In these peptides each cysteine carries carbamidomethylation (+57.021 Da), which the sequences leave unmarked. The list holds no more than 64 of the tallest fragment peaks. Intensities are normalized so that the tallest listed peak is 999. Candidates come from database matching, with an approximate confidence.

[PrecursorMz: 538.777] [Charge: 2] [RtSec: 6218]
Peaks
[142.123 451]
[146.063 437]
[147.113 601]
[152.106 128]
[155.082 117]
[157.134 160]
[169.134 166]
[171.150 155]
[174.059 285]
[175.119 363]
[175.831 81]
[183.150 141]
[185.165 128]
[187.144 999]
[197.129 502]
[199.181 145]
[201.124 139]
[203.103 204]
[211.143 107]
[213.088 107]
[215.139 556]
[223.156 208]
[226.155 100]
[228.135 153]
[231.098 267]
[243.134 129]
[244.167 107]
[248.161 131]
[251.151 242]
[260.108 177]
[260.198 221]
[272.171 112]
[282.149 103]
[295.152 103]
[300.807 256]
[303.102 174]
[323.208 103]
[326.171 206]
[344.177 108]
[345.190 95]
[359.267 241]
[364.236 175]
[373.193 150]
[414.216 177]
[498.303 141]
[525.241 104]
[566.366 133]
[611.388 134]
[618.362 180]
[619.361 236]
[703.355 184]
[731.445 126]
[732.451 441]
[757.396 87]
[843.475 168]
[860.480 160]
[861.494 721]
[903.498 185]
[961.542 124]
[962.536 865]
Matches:
- [+42.0106]-MEYLHITK: confident
Mods: acetylation on the N-terminus; Intensity explained: 15%; Bonds covered: 6 of 7; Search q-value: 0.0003; Observed mass: 1075.539 Da; Residues the ladder does not order: H5-I6
Identified fragments:
147.113: y1
248.161: y2
498.303: y4
611.388: y5
903.498: y7
174.059: b1
303.102: b2
146.063: a1
Apparently also in the isolation window: ITELMQVLK, charge 2, m/z 537.82; its peaks: b2 215.139, y2 260.198, y3 359.267, y5 618.362, y6 731.445, y8 961.542

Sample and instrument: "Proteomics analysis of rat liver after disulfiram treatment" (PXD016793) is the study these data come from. The origin of the sample is Rattus norvegicus. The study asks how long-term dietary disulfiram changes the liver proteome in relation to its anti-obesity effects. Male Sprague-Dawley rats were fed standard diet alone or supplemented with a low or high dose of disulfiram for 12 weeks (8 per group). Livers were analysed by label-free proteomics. Experimental condition: strain: Sprague-Dawley; material: liver; treatment: disulfiram; dose: 100 mg/kg body weight; medium: standard diet; time: 12 weeks. Peptides were produced with trypsin as the protease. Run on Q Exactive, fragmented with HCD.